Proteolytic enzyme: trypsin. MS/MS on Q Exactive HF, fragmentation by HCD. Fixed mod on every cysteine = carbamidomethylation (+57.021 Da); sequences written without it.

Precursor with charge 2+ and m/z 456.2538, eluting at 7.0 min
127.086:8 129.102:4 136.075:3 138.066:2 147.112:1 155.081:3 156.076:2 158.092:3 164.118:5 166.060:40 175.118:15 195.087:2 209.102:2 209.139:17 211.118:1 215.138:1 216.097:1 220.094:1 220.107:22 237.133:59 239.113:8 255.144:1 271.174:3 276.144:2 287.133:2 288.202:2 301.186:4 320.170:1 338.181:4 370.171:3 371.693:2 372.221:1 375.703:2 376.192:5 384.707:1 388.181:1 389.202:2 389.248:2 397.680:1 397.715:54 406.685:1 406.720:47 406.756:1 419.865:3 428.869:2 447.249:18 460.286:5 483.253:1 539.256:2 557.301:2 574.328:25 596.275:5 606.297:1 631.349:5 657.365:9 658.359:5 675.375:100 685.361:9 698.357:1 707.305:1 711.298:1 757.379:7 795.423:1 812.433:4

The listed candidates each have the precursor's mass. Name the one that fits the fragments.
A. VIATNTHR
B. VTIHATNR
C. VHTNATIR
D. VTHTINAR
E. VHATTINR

VHTNATIR, labeled C.

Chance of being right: 0.99
Peak assignments: 158.092 -> y1-NH3 | 175.118 -> y1 | 209.139 -> a2 | 211.118 -> HT-CO internal | 215.138 -> TI internal | 216.097 -> TN internal | 237.133 -> b2 | 239.113 -> HT internal | 271.174 -> y2-NH3 | 287.133 -> TNA internal | 288.202 -> y2 | 320.170 -> b3-H2O | 338.181 -> b3 | 372.221 -> y3-NH3 | 388.181 -> TNAT internal | 389.248 -> y3 | 397.715 -> y7-H2O^2 | 406.720 -> y7^2 | 447.249 -> p-H2O^2 | 460.286 -> y4 | 557.301 -> y5-NH3 | 574.328 -> y5 | 606.297 -> b6-H2O | 657.365 -> y6-H2O | 675.375 -> y6 | 812.433 -> y7